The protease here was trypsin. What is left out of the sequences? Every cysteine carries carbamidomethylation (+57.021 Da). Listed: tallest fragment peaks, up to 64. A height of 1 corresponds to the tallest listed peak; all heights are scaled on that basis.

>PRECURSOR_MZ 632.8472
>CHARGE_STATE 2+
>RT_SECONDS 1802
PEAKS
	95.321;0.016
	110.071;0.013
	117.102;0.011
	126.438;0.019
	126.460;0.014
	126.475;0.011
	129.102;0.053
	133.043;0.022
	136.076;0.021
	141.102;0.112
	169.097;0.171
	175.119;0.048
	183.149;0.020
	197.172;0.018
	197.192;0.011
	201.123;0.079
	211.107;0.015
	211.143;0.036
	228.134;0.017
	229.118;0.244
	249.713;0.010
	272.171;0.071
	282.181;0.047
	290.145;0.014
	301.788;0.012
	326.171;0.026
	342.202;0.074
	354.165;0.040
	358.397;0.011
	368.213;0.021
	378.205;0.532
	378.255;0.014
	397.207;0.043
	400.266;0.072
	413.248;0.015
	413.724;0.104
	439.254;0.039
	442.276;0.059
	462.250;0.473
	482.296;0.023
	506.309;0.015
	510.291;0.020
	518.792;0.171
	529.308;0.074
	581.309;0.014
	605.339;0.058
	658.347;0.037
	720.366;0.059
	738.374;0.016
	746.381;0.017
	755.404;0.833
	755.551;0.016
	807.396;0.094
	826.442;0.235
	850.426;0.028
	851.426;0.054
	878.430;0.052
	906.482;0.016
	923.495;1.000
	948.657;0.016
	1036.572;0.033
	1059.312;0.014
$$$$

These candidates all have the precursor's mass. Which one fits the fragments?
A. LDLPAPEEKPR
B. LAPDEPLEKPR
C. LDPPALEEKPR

A, peptide LDLPAPEEKPR.

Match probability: 0.99
Assignments: internal-PA-CO 141.102, internal-PA 169.097, y1 175.119, internal-LP-CO 183.149, a2 201.123, b2-H2O 211.107, internal-LP 211.143, b2 229.118, y2 272.171, internal-LPA 282.181, internal-DLP 326.171, b3 342.202, y6++ 378.205, internal-DLPA 397.207, y3 400.266, y7++ 413.724, b4 439.254, y8++ 462.250, a5 482.296, b5 510.291, y9++ 518.792, y4 529.308, y5 658.347, y6-NH3 738.374, y6 755.404, y7 826.442, y8 923.495, y9 1036.572